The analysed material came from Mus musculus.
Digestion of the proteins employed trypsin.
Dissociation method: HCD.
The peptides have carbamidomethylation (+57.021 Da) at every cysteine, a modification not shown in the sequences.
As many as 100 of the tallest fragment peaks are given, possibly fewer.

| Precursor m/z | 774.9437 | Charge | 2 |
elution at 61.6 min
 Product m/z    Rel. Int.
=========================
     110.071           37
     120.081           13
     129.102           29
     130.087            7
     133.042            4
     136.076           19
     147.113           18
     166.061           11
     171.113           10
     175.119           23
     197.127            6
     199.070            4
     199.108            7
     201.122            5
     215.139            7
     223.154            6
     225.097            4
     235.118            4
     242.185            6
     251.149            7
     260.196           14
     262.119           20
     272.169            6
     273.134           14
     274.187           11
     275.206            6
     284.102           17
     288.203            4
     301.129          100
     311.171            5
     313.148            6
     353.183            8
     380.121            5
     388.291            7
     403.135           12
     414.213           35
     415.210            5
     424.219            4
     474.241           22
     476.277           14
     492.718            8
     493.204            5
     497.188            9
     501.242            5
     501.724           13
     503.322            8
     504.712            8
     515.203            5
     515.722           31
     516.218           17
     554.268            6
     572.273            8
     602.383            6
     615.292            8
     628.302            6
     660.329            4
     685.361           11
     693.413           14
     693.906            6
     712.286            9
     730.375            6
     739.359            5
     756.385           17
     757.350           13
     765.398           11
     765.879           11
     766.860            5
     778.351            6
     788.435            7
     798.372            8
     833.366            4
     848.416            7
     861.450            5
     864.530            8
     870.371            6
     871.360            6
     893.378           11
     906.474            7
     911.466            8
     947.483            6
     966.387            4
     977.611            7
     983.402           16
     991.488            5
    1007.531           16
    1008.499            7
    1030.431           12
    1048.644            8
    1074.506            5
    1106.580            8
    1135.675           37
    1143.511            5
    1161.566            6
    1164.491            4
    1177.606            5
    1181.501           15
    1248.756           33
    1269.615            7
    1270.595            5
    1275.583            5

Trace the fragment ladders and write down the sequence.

The precursor m/z of 774.9437 at charge 2+ translates to a neutral mass of 1547.873 Da.

y series | from C-terminus | start H2O + H+ (19.018):
y1 147.113: +128.095 = K
y2 275.206: +128.093 = K
y3 388.291: +113.085 = L/I
y4 503.322: +115.031 = D
y5 602.383: +99.061 = V
y7 864.530: +262.147 = a gap that could be V + Y
y8 977.611: +113.081 = L/I
y9 1048.644: +71.033 = A
y10 1135.675: +87.031 = S
y11 1248.756: +113.081 = L/I
Subtract the last y ion from the whole peptide (MH+): 300.12 = a gap that could be H + Y, or N + W

With a proton (1.007) as the starting point, the b ladder from the N-terminus reads:
b2 301.129: +300.122 = a gap that could be H + Y, or N + W
b3 414.213: +113.084 = L/I
b4 501.242: +87.029 = S
b5 572.273: +71.031 = A
b6 685.361: +113.088 = L/I
b7 848.416: +163.055 = Y
b8 947.483: +99.067 = V

Result: [gap 300.122]LSALYVVDLKK, incomplete where a mass is shown. Mass does not tell L from I, so L stands for either.

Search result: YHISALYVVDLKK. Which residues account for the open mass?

300.122 = YH (calculated 300.122)
Total: 1547.871 Da calculated, 1547.873 Da from the precursor.

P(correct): 99%
Fragment matches: y_1 at 147.113; y_2 at 275.206; y_3 at 388.291; y_4 at 503.322; y_5 at 602.383; y_7 at 864.530; y_8 at 977.611; y_9 at 1048.644; y_10 at 1135.675; y_11 at 1248.756; y_12^2 at 693.413; b_2 at 301.129; b_3 at 414.213; b_4 at 501.242; b_5 at 572.273; b_6 at 685.361; b_7 at 848.416; b_8 at 947.483; y_1-18 at 129.102; y_1-17 at 130.087; b_5-18 at 554.268; a_2 at 273.134; immonium H at 110.071; immonium Y at 136.076